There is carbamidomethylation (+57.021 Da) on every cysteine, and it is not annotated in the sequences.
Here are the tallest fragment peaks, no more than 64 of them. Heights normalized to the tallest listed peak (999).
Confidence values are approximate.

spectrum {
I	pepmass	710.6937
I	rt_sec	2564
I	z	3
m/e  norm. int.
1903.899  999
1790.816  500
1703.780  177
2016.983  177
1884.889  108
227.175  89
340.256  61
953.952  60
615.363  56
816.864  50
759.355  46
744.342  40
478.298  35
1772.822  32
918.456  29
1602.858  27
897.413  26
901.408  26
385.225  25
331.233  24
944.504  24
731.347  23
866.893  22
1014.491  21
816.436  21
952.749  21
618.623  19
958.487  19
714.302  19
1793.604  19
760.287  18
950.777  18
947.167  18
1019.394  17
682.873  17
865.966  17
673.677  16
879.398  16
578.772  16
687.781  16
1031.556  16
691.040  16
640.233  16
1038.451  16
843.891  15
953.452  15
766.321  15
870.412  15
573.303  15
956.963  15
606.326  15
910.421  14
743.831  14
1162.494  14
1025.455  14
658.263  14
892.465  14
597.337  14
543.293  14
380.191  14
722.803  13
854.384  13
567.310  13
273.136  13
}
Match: LLLSAN(deam)GYHEIGMDHFALK
Certainty: 0.95
Modifications: deamidation on N6
Calculated monoisotopic mass: 2129.0616 Da
Mass error: -1.1 ppm
Matched intensity: 71%
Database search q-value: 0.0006
Protein match: Coproporphyrinogen-III oxidase (SAMN05444388_105287, A0A1M5PB90)
Location: 276-294
Protein's organism: Flavobacterium johnsoniae
Explained peaks:
- 227.175: b2+
- 331.233: y3+
- 340.256: b3+
- 380.191: internal HEI
- 478.298: y4+
- 615.363: y5+
- 759.355: y13++
- 816.864: y14++
- 843.891: y15-NH3++
- 901.408: y8-NH3+
- 918.456: y8+
- 1014.491: y9-NH3+
- 1703.780: y15+
- 1772.822: y16-H2O+
- 1790.816: y16+
- 1903.899: y17+
- 2016.983: y18+

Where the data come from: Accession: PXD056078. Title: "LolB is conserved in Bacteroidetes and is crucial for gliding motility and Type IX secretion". Organism of origin: Flavobacterium johnsoniae. Protein digestion was performed with trypsin. Instrument = timsTOF Pro.